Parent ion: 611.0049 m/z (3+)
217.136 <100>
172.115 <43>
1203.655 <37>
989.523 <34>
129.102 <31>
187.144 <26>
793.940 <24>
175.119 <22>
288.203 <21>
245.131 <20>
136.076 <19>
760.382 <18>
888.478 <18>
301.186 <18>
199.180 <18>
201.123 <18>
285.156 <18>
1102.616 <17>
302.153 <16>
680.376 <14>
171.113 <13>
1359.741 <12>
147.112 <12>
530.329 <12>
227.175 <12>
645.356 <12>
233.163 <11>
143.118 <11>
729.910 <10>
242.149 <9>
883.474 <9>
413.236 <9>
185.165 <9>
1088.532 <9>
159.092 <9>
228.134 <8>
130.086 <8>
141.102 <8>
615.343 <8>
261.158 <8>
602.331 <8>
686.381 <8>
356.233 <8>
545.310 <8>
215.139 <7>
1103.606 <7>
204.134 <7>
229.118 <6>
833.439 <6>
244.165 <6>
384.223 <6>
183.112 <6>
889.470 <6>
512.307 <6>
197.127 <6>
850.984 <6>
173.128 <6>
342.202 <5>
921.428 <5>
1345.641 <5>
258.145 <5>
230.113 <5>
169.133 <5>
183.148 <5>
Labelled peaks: 143.118 -> int LG-CO | 171.113 -> int LG | 173.128 -> int VT-CO | 175.119 -> y1+ | 183.112 -> int VT-H2O | 187.144 -> int TL-CO | 197.127 -> int TL-H2O | 201.123 -> int VT | 215.139 -> int TL | 217.136 -> a2+ | 228.134 -> int GAV | 229.118 -> int DL | 242.149 -> int LGA | 245.131 -> b2+ | 258.145 -> int GVT | 285.156 -> int GAVG | 288.203 -> y2+ | 302.153 -> b3+ | 530.329 -> y4+ | 602.331 -> y10++ | 645.356 -> y5+ | 680.376 -> y12++ | 729.910 -> y13++ | 760.382 -> y6+ | 793.940 -> y15++ | 888.478 -> y7+ | 989.523 -> y8+ | 1102.616 -> y9+ | 1203.655 -> y10+ | 1359.741 -> y12+
Peptide: MLGAVGVTLTKDDLELR
Conf.: 0.99
Alternatives: n/a
PTMs: none | Theoretical neutral mass: 1829.9921 Da | Mass error: +0.4 ppm | Precursor neutral mass: 1829.993 Da

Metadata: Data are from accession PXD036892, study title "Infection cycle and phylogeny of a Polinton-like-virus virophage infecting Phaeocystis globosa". The sample: method: Q Exactive HF. The proteins underwent trypsin digestion. How were the ions fragmented? By HCD.